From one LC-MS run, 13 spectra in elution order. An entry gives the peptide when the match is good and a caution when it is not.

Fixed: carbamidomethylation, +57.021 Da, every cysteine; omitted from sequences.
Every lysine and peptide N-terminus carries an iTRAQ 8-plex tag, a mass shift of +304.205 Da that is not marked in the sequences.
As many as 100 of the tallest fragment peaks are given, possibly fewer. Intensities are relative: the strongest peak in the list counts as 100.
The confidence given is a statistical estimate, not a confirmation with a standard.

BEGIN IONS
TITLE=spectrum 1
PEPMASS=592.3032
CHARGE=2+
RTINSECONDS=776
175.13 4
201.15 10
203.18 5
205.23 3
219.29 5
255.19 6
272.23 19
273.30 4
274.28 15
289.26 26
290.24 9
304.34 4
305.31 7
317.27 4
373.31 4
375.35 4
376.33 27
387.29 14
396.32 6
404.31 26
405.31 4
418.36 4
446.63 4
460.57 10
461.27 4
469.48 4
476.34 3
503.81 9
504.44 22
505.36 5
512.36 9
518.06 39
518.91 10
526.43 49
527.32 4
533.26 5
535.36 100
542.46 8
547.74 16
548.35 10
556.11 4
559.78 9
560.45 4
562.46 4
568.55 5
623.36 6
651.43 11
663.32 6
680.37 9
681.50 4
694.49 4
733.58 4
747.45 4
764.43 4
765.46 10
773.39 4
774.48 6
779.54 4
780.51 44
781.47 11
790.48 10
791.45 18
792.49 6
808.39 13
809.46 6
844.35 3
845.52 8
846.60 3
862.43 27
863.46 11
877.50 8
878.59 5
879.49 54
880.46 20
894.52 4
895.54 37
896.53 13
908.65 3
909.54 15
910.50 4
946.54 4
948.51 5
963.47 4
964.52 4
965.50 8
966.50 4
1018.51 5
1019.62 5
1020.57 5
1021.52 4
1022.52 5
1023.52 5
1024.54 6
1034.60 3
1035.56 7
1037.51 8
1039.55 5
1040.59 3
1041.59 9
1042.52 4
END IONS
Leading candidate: AQFEDRN
Estimated confidence: 90%
Modifications: only the fixed ones
Molecular formula: C43[13C]7H78N15[15N]O17
Identified fragments:
m/z 526.43: b6²⁺
m/z 780.51: b4
m/z 895.54: b5
m/z 376.33: b1
m/z 289.26: y2
m/z 404.31: y3
m/z 504.44: b2
m/z 272.23: y2-NH3
m/z 791.45: y6-NH3
m/z 387.29: y3-NH3
m/z 896.53: b5 iso1
m/z 808.39: y6
m/z 781.47: b4 iso1
m/z 651.43: b3
m/z 790.48: y6-H2O
m/z 680.37: y5
m/z 877.50: b5-H2O
m/z 663.32: y5-NH3
m/z 792.49: y6-NH3 iso1
m/z 809.46: y6 iso1
m/z 533.26: y4
m/z 505.36: b2 iso1
m/z 405.31: y3 iso1
m/z 681.50: y5 iso1
m/z 476.34: a2
m/z 1034.60: b6-NH3

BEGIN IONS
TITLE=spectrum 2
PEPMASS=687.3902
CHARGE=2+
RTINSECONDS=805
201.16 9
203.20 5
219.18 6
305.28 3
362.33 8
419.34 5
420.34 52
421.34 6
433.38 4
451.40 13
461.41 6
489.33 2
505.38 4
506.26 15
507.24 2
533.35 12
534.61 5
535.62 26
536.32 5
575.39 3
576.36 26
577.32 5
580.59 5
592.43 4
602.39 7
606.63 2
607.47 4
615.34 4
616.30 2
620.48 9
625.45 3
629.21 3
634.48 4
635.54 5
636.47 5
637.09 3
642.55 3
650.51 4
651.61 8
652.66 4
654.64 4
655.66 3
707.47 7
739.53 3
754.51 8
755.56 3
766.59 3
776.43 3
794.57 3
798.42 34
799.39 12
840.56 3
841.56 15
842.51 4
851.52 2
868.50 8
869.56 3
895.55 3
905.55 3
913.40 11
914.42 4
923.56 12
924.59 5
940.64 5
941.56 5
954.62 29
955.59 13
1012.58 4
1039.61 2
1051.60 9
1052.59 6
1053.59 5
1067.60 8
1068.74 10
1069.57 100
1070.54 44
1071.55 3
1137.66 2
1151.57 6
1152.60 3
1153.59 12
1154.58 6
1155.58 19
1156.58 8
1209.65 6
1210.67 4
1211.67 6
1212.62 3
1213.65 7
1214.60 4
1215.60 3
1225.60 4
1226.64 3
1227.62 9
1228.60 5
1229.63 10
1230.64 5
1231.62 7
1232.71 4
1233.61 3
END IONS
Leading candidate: DLSSSEK
Estimated confidence: 85%
Modifications: only the fixed ones
Molecular formula: C44[13C]14H100N14[15N]2O21
Identified fragments:
m/z 420.34: b1
m/z 954.62: y6
m/z 841.56: y5
m/z 955.59: y6 iso1
m/z 451.40: y1
m/z 533.35: b2
m/z 923.56: b6
m/z 620.48: b3
m/z 754.51: y4
m/z 707.47: b4
m/z 602.39: b3-H2O
m/z 580.59: y2
m/z 924.59: b6 iso1
m/z 433.38: y1-H2O
m/z 592.43: a3
m/z 842.51: y5 iso1
m/z 505.38: a2
m/z 905.55: b6-H2O
m/z 895.55: a6
m/z 794.57: b5
m/z 755.56: y4 iso1
m/z 776.43: b5-H2O

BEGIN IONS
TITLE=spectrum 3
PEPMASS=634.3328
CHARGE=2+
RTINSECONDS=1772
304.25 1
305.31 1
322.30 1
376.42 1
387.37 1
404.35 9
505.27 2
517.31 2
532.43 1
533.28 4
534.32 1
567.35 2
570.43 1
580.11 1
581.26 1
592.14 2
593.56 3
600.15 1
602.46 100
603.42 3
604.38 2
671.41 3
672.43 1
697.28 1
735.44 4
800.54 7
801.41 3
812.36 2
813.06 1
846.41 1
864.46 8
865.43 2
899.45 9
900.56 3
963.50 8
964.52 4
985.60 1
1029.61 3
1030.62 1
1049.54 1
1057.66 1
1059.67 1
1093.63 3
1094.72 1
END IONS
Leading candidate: VEAM(+15.99)LNDR
Estimated confidence: 90%
Modifications: oxidation on M4
Molecular formula: C45[13C]7H90N15[15N]O18S
Identified fragments:
m/z 404.35: b1 or y3
m/z 533.28: b2
m/z 735.44: y6
m/z 1093.63: b7
m/z 534.32: b2 iso1
m/z 1094.72: b7 iso1

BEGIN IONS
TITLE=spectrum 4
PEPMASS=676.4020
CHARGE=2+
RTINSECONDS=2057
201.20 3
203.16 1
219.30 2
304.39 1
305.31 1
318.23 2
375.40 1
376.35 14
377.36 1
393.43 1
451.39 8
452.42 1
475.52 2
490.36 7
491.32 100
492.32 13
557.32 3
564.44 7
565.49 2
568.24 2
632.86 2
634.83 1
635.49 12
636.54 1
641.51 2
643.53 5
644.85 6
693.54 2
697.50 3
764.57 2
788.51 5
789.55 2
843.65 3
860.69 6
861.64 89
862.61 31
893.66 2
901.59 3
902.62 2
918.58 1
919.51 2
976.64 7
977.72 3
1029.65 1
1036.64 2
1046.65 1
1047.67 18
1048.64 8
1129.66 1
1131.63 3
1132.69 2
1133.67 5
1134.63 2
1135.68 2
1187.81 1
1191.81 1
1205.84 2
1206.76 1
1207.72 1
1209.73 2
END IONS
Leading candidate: ADPAELK
Estimated confidence: 90%
Modifications: only the fixed ones
Molecular formula: C46[13C]14H102N14[15N]2O18
Identified fragments:
m/z 491.32: b2
m/z 861.64: y5
m/z 862.61: y5 iso1
m/z 376.35: b1
m/z 492.32: b2 iso1
m/z 451.39: y1
m/z 976.64: y6
m/z 564.44: y2
m/z 788.51: b5
m/z 901.59: b6
m/z 843.65: y5-H2O
m/z 977.72: y6 iso1
m/z 764.57: y4
m/z 789.55: b5 iso1
m/z 565.49: y2 iso1
m/z 902.62: b6 iso1
m/z 693.54: y3
m/z 377.36: b1 iso1
m/z 452.42: y1 iso1

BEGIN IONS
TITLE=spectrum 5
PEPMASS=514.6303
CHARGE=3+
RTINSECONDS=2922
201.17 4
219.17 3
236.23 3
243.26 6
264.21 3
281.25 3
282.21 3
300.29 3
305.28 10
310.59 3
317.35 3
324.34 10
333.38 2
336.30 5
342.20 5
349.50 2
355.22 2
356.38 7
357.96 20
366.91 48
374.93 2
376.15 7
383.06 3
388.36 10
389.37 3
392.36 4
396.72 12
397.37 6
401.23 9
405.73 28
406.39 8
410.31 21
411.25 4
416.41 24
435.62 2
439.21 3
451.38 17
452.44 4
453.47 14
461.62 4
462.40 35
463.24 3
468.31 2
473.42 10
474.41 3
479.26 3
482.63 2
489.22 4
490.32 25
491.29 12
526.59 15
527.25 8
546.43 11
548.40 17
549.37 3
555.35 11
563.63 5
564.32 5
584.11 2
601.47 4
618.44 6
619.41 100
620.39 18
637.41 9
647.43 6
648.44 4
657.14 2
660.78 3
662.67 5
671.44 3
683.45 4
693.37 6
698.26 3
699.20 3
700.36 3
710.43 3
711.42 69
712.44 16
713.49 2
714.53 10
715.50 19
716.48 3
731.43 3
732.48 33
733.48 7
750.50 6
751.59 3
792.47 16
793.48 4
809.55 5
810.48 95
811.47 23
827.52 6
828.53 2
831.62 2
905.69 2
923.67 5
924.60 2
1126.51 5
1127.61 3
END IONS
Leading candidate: unassigned

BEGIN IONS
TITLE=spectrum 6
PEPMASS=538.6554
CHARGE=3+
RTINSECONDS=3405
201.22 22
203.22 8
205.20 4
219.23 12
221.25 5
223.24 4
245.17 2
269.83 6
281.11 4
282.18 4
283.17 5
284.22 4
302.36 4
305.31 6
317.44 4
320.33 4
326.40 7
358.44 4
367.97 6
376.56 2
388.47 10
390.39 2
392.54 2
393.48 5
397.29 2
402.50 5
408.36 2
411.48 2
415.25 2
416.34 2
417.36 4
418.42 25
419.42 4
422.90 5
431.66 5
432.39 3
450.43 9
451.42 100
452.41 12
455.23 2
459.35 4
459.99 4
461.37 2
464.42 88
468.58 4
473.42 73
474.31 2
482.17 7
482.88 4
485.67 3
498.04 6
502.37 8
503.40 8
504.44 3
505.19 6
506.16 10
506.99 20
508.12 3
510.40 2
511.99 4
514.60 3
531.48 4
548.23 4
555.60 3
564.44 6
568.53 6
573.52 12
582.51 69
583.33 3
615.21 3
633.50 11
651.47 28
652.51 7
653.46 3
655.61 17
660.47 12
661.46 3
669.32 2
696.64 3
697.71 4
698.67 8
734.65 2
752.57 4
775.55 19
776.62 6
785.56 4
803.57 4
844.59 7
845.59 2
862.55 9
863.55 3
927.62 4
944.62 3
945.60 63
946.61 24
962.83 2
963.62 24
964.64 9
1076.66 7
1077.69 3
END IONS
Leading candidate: LIEDSTLSK
Estimated confidence: 98%
Modifications: only the fixed ones
Molecular formula: C57[13C]14H124N16[15N]2O23
Identified fragments:
m/z 451.42: y1
m/z 473.42: b6-H2O²⁺
m/z 582.51: b8²⁺
m/z 945.60: b6-H2O
m/z 651.47: y3
m/z 418.42: b1
m/z 963.62: b6
m/z 946.61: b6-H2O iso1
m/z 775.55: b4
m/z 573.52: b8-H2O²⁺
m/z 660.47: b3
m/z 452.41: y1 iso1
m/z 633.50: y3-H2O
m/z 388.47: b4²⁺
m/z 862.55: b5
m/z 964.64: b6 iso1
m/z 503.40: a2
m/z 1076.66: b7
m/z 652.51: y3 iso1
m/z 844.59: b5-H2O
m/z 776.62: b4 iso1
m/z 531.48: b2
m/z 419.42: b1 iso1
m/z 752.57: y4
m/z 1077.69: b7 iso1
m/z 661.46: b3 iso1
m/z 863.55: b5 iso1
m/z 390.39: a1
m/z 845.59: b5-H2O iso1

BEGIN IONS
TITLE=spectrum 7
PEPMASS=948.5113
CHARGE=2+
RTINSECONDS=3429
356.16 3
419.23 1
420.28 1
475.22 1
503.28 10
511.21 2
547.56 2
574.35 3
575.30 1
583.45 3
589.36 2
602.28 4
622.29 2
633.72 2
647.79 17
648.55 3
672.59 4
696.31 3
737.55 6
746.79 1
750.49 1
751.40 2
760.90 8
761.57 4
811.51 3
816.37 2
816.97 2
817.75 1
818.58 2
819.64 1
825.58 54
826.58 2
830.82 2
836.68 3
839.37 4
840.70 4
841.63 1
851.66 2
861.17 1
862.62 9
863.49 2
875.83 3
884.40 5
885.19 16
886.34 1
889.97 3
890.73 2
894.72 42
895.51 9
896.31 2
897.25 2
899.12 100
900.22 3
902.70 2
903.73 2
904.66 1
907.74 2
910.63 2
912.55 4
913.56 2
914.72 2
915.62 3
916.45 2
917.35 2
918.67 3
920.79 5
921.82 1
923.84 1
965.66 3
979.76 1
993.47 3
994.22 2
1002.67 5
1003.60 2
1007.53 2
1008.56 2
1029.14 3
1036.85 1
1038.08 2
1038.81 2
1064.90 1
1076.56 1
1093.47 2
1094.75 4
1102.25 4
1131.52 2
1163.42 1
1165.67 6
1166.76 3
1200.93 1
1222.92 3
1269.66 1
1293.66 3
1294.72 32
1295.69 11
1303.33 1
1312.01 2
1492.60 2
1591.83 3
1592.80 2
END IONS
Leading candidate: no peptide assigned

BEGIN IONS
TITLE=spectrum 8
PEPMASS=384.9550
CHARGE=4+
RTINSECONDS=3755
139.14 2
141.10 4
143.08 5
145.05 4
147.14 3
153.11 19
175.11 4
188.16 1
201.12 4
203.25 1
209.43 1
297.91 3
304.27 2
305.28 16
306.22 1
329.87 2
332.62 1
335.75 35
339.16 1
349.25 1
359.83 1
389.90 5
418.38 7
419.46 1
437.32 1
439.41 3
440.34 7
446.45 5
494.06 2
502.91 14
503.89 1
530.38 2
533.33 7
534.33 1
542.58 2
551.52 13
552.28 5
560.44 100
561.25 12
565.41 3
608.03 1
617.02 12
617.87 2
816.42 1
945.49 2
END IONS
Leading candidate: no confident match

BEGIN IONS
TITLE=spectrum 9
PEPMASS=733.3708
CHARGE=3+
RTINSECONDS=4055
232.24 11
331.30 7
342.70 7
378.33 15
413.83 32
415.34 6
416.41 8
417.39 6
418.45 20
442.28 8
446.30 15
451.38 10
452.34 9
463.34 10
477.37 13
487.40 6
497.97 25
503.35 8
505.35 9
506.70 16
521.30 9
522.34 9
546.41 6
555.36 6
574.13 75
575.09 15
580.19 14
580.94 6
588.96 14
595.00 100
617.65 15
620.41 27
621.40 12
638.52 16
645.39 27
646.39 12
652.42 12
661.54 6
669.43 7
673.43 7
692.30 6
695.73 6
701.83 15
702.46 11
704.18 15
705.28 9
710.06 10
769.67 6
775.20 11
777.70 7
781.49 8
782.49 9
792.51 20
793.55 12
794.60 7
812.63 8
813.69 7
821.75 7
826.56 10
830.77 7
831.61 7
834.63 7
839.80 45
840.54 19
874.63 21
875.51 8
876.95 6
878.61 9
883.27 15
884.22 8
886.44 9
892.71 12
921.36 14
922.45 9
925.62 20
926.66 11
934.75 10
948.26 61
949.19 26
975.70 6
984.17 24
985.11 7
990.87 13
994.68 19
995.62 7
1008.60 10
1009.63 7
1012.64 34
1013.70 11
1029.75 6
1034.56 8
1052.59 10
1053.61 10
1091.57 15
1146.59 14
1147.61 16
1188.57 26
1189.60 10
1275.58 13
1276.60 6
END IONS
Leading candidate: unknown

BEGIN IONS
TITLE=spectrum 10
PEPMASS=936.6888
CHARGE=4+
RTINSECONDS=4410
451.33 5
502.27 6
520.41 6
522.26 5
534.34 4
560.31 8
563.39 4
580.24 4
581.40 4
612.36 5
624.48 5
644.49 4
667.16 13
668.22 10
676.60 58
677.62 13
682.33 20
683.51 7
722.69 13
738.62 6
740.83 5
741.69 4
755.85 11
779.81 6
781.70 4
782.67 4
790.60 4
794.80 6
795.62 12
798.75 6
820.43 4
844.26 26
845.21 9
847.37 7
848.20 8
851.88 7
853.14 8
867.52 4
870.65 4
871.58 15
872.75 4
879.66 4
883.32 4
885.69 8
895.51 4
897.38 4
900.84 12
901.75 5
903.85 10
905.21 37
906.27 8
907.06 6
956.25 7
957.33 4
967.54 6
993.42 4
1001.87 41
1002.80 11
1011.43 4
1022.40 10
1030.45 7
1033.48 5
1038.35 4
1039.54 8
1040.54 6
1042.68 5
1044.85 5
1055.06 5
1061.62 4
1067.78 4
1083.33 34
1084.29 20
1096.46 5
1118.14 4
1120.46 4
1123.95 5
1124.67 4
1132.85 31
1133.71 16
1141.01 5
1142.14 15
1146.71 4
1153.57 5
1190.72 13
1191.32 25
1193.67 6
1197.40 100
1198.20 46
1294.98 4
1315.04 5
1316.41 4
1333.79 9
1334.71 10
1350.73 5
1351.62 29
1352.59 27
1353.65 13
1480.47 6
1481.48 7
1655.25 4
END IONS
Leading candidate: LCM(+15.99)AALSHQPQEFPAYVEPTNDEICEAFR
Estimated confidence: 99%
Modifications: oxidation on M3
Molecular formula: C156[13C]7H247N42[15N]O52S3
Identified fragments:
m/z 1197.40: b18²⁺
m/z 676.60: y11²⁺
m/z 1001.87: b15²⁺
m/z 1083.33: b16²⁺
m/z 1132.85: b17²⁺
m/z 1351.62: y11
m/z 1352.59: y11 iso1
m/z 844.26: b12²⁺
m/z 682.33: y5
m/z 667.16: b9²⁺
m/z 795.62: y6
m/z 1334.71: y11-NH3
m/z 1022.40: y8-NH3
m/z 1039.54: y8
m/z 560.31: b2-H2O
m/z 683.51: y5 iso1
m/z 1040.54: y8 iso1
m/z 522.26: y4
m/z 1153.57: y9
m/z 867.52: b5

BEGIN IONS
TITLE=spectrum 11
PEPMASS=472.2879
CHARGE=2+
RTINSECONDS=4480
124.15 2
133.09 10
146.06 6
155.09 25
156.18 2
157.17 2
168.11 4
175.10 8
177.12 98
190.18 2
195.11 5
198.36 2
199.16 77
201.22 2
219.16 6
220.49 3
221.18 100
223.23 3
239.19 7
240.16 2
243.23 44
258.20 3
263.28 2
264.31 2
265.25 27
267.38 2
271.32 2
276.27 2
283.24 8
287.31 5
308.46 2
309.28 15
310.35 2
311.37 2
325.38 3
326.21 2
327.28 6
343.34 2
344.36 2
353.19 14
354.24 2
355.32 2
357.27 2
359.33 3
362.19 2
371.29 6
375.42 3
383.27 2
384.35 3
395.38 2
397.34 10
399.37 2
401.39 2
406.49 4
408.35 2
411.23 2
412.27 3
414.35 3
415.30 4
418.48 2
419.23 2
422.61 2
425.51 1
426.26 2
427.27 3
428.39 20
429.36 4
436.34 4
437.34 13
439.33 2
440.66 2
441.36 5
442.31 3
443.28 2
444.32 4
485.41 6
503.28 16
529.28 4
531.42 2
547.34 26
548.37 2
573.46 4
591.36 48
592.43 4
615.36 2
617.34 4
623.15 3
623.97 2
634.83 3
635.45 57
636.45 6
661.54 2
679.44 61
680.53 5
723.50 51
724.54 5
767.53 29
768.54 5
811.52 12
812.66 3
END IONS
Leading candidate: unknown

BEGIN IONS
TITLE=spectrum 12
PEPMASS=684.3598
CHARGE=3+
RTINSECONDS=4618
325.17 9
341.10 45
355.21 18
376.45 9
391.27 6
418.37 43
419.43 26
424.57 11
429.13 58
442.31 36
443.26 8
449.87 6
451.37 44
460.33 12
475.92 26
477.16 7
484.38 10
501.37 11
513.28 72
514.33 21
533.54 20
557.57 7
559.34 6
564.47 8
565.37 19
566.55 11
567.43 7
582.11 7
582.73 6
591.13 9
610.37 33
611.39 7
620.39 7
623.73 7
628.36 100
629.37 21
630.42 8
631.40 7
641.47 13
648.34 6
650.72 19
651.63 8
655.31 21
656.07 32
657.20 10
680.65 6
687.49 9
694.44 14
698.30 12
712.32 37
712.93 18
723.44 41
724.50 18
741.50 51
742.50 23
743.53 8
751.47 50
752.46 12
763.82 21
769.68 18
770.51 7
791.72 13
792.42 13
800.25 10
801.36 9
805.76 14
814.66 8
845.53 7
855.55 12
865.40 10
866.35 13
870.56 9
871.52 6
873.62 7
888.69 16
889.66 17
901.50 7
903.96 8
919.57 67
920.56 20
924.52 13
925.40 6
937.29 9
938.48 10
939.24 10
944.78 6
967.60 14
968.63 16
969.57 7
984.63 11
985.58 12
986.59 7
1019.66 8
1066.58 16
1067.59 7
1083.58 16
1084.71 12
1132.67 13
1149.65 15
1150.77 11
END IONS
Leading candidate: unidentified

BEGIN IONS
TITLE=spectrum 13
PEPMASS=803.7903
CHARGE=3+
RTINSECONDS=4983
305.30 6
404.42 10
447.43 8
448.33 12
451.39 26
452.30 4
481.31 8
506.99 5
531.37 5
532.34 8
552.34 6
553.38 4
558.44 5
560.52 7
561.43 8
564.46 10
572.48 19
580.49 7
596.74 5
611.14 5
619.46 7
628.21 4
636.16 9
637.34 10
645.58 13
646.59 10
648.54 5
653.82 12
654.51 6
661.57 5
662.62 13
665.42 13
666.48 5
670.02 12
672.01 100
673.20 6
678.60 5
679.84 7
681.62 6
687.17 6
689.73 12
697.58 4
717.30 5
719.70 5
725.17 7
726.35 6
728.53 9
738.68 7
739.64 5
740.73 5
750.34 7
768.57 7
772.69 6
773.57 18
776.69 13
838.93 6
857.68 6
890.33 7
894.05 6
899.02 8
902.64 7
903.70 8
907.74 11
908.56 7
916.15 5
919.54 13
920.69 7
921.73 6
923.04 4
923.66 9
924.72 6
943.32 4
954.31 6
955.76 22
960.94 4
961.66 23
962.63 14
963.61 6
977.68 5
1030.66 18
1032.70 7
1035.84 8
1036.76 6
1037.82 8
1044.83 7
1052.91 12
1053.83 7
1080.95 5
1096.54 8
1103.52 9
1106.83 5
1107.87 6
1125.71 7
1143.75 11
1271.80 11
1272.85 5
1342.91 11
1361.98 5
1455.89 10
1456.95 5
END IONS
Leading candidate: not identified

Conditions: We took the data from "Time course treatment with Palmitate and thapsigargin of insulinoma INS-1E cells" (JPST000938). Taxon: Rattus rattus. Experimental condition: material: INS-1E insulinoma cells; strain: INS-1E. Digestion enzyme: trypsin. The measurements used LTQ Orbitrap Velos as the mass spectrometer and CID for fragmentation. Fragment masses are of low resolution, good to about 0.5 m/z.